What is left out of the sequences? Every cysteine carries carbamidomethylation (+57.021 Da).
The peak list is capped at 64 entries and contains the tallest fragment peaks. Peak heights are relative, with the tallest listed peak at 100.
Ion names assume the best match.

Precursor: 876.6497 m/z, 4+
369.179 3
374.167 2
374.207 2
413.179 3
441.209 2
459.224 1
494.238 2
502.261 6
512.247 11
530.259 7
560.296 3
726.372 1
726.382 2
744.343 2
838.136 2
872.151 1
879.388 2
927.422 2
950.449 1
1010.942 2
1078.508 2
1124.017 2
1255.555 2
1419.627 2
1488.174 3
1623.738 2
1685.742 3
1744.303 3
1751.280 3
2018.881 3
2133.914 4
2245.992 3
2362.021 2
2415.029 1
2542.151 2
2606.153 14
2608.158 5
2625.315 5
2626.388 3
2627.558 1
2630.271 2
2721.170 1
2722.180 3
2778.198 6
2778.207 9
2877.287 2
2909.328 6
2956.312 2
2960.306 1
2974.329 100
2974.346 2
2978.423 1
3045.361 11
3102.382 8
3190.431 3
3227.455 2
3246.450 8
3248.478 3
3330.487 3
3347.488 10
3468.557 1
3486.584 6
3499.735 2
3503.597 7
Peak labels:
560.296	y4
950.449	y8
1078.508	y9 +Q
1419.627	y12 +M(ox)GH
1685.742	y14 +HE
2018.881	y17 +YVA
2133.914	y18 +D
1124.017	y19++ +I
2362.021	y20 +D
2606.153	y22 +PF
2721.170	y23 +D
2778.198	y24 +G
2877.287	y25 +V
2974.329	y26 +P
3045.361	y27 +A
3102.382	y28 +G
3246.450	y30 +GS
1623.738	y30++
3347.488	y31 +T
459.224	b6
530.259	b7 +A
726.382	b9 +PV
1255.555	y11-NH3
2542.151	y22-CH4SO
2956.312	y26-H2O
3330.487	y31-NH3
441.209	b6-H2O
512.247	b7-H2O
502.261	a7
872.151	precursor-H2O++++
3503.597	precursor
369.179	internal-PVGD
2722.180	y23 isotope
Candidate sequences:
* GVTGSGAPVGDPFDIDYVAHEM(ox)GHQFGAN(deam)HTFR (very likely)
Elemental formula: C154H219N43O50S
Calculated mass: 3502.5637 Da
Cleavages seen: 18 of 32
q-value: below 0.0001
Species: Chryseobacterium nematophagum

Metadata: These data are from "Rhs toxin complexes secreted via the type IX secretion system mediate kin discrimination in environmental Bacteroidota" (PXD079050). Taxon: Chryseobacterium nematophagum. Enzyme used for proteolysis: trypsin. The peptides were measured on timsTOF HT.